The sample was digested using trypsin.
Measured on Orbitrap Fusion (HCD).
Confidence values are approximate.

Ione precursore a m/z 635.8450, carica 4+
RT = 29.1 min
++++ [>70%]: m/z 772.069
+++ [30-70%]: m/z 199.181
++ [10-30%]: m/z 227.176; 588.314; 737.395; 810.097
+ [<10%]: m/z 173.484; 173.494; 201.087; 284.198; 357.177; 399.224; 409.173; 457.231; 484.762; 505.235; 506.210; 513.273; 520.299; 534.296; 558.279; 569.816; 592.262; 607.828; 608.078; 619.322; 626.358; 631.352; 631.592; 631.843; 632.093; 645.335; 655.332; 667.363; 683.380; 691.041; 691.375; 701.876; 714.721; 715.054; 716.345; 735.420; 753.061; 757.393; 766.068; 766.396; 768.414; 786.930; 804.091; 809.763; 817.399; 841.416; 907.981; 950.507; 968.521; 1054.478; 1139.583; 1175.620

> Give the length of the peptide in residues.
Residues: 23.

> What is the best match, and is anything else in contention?
LIGDAAK(+57.02)NQVALNPQNTVFDAKR - 0.85

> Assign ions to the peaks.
{"199.181": "a2", "227.176": "b2", "284.198": "b3", "357.177": "internal-IGDA", "399.224": "b4", "484.762": "b9(2+)", "534.296": "b10(2+)", "569.816": "b11(2+)", "588.314": "y10(2+)", "619.322": "y5-NH3", "626.358": "b12(2+)", "631.592": "precursor-NH3(4+)", "631.843": "precursor-NH3(4+) 13C", "632.093": "precursor-NH3(4+) 13C2", "645.335": "y11(2+)", "667.363": "y17(3+)", "683.380": "b13(2+)", "691.041": "y18(3+)", "691.375": "y18(3+) 13C", "701.876": "y12(2+)", "714.721": "y19(3+)", "715.054": "y19(3+) 13C", "735.420": "y6", "737.395": "y13(2+)", "753.061": "y20(3+)", "772.069": "y21(3+)", "786.930": "y14(2+)", "809.763": "y22(3+)", "810.097": "y22(3+) 13C", "907.981": "y16(2+)", "950.507": "y8", "968.521": "b9", "1175.620": "y10"}

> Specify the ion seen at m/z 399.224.
The peak at m/z 399.224 belongs to b4, i.e. the first 4 residues (LIGD), charge 1+.

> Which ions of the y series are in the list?
y6, y8, y10, y11, y12, y13, y14, y16, y17, y18, y19, y20, y21 and y22.